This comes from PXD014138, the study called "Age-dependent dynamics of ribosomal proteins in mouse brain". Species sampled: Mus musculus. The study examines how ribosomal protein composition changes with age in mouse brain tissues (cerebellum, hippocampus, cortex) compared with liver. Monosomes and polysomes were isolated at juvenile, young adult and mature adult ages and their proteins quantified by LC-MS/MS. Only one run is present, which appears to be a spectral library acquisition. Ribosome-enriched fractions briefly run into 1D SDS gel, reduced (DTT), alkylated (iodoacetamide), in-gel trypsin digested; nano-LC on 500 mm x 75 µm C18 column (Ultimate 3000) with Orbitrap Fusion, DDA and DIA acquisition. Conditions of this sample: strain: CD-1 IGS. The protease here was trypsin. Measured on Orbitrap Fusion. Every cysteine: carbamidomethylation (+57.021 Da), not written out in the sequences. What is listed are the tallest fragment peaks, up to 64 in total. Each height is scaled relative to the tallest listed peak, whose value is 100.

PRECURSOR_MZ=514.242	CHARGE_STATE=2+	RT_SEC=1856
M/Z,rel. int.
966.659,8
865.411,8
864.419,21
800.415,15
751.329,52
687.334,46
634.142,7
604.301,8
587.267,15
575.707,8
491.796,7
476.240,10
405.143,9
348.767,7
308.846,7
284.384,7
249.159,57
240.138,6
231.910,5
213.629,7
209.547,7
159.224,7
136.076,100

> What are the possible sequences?
YLM[Oxidation]QEAEK, 0.99

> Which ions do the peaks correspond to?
{"136.076": "immonium Y", "249.159": "a_2", "405.143": "int M[Oxidation]QE", "476.240": "y_4", "587.267": "y_5-NH3", "604.301": "y_5", "687.334": "y_6-CH4SO", "751.329": "y_6", "800.415": "y_7-CH4SO", "864.419": "y_7"}

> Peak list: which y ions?
y4, y5, y6 and y7.